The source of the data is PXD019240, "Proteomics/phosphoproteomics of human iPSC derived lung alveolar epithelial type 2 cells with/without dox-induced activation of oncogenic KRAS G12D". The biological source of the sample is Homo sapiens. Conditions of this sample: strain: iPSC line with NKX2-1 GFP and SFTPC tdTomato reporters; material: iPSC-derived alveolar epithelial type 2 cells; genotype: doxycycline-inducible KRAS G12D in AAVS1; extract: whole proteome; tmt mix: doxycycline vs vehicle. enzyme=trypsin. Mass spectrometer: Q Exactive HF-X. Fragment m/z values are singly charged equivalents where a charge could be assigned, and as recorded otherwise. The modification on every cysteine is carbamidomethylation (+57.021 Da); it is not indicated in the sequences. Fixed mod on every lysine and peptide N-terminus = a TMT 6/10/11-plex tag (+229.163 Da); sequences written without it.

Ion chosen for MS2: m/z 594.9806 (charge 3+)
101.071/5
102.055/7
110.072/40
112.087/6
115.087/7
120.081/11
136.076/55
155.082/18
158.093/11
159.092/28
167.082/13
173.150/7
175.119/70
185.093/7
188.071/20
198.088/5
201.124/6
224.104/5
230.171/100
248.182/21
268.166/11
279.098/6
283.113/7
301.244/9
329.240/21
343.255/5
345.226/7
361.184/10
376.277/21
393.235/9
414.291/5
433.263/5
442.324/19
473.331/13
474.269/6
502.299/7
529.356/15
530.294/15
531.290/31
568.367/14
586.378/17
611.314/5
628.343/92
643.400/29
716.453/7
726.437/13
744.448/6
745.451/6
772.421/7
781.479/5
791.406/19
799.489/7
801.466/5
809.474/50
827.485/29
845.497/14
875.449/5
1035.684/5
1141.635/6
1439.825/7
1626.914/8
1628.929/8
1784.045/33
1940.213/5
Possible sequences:
  VLSGGTTM[+15.9949]YPGIADR 99%
Molecular formula: C74[13C]4H128N19[15N]O25S
Monoisotopic mass: 1781.9185 Da
Intensity explained: 59%
Measured neutral mass: 1781.920 Da
Order not shown by the fragments: A13-D14
Ion assignments:
- y1, 175.119
- y3, 361.184
- y4, 474.269
- y5, 531.290
- y6, 628.343
- y7, 791.406
- b1, 329.240
- b2, 442.324
- b3, 529.356
- b4, 586.378
- b5, 643.400
- b6, 744.448
- b7, 845.497
- y1-17, 158.093
- y6-17, 611.314
- b4-18, 568.367
- b6-18, 726.437
- b7-18, 827.485
- a1, 301.244
- a6, 716.453
- internal-PG, 155.082
- internal-LS, 201.124
- internal-PGI, 268.166
- immonium R-17, 112.087
- immonium Y, 136.076
- cleaved tag, 230.171